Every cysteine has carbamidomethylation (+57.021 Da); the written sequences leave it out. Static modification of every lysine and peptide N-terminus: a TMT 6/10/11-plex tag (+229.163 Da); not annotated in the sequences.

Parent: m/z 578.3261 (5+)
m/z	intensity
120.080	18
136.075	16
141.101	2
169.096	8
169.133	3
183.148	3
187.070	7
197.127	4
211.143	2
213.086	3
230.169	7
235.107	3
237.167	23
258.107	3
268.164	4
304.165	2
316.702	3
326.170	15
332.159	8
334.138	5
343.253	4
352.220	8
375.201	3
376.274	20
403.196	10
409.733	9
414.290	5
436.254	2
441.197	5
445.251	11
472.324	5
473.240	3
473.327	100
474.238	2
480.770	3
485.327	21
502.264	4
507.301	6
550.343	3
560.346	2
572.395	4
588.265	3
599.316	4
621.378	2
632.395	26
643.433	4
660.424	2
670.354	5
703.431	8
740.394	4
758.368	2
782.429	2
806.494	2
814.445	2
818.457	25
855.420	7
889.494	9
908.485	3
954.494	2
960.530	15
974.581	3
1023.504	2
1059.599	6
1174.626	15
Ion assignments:
- 120.080: imm. F
- 136.075: imm. Y
- 141.101: internal AP-CO
- 169.096: internal AP
- 169.133: internal PV-CO
- 183.148: internal PI-CO
- 187.070: internal AD
- 197.127: internal PV
- 211.143: internal PI
- 213.086: internal DP
- 230.169: intact tag
- 235.107: internal AY
- 237.167: y2++
- 258.107: internal ADA
- 268.164: internal PVA
- 326.170: internal DPI
- 332.159: internal PAY
- 334.138: internal FAD
- 343.253: b1
- 376.274: y1
- 403.196: internal APAY
- 414.290: b2
- 436.254: internal PVAPA
- 441.197: internal DPID
- 473.240: internal PIDF
- 473.327: y2
- 485.327: b3
- 502.264: internal PAYAV
- 572.395: y3
- 599.316: internal PVAPAY
- 621.378: y10++
- 632.395: b4
- 643.433: y4
- 703.431: b5
- 806.494: y5
- 818.457: b6
- 889.494: b7
- 960.530: b8
- 974.581: y7
- 1059.599: b9
- 1174.626: b10
Rank 1: IAAFADAAVDPIDFPVAPAYAVPK 0.99
Mods: only the fixed ones
Elemental formula: C132[13C]8H213N27[15N]2O36
Calculated monoisotopic mass: 2886.5937 Da
Taxon: Felis catus
Measured neutral mass: 2886.594 Da

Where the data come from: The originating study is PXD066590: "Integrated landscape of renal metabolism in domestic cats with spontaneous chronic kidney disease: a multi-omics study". Sample species: Felis catus. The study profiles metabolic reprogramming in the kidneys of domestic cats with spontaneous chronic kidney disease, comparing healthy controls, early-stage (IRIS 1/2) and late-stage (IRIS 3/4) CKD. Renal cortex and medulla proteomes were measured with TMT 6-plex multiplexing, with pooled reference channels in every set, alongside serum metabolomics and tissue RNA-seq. Digestion: trypsin. MS instrument: Orbitrap Fusion Lumos.